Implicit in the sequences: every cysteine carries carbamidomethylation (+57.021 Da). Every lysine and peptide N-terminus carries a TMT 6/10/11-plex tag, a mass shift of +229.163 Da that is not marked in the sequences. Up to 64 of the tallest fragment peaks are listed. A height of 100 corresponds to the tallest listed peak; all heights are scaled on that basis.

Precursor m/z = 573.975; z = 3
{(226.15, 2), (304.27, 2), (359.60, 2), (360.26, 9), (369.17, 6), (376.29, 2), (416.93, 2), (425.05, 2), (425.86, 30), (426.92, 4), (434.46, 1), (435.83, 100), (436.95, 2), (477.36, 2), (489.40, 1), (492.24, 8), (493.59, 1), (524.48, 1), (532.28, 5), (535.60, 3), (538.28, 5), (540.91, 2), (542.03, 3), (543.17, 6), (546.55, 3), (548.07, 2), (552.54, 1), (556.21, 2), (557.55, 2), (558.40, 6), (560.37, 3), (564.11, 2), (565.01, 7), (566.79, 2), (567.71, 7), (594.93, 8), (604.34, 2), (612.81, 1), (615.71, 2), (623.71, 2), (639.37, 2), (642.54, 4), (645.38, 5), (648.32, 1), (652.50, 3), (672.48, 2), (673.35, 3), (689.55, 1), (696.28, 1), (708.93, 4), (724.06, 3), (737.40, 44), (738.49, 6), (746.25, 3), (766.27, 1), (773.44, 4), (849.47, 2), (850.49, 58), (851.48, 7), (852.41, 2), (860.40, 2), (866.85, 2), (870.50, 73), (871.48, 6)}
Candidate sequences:
- EGYSALPQLDIER	99%
Chemical formula: C73[13C]4H123N18[15N]O25 | Matched intensity: 75% | Bonds covered: 6 of 12 | Protein's organism: Homo sapiens
Identified fragments:
360.26 b5-H2O^2
425.86 b6^2
435.83 y7^2
492.24 y8^2
532.28 y4
538.28 b8^2
594.93 b9^2
645.38 y5
652.50 b10^2
708.93 b11^2
737.40 b5
738.49 b5 isotope
850.49 b6
851.48 b6 isotope
870.50 y7
871.48 y7 isotope

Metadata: The sample comes from Homo sapiens. Digestion protease: trypsin. Instrument: Orbitrap Fusion Lumos; fragmentation: CID. Low-resolution MS/MS; allow 0.5 m/z on fragment masses.